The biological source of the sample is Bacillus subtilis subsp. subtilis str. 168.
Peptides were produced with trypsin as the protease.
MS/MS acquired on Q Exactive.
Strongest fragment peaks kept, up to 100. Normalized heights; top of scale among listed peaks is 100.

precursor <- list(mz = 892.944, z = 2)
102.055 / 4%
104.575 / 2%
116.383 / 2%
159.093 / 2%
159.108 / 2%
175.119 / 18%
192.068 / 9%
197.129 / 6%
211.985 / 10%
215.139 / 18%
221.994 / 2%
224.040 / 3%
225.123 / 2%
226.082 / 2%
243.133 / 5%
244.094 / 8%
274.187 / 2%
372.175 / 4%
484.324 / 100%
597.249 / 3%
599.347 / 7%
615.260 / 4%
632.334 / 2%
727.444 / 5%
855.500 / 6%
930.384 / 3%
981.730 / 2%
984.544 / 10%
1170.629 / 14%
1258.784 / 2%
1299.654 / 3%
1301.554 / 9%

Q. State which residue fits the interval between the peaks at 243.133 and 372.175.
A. Here the gap is 129.042, a match for glutamate (E) with its residue mass of 129.043.

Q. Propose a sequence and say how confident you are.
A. EIENEWEQKDPLVR
Confidence: 0.99
Runners-up: -

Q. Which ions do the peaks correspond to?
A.
* 175.119 = y1
* 274.187 = y2
* 484.324 = y4
* 599.347 = y5
* 727.444 = y6
* 855.500 = y7
* 984.544 = y8
* 1170.629 = y9
* 1299.654 = y10
* 243.133 = b2
* 372.175 = b3
* 615.260 = b5
* 930.384 = b7
* 1301.554 = b10
* 225.123 = b2-H2O
* 597.249 = b5-H2O
* 102.055 = a1
* 215.139 = a2
* 226.082 = int EN-H2O
* 244.094 = int EN
* 159.093 = imm W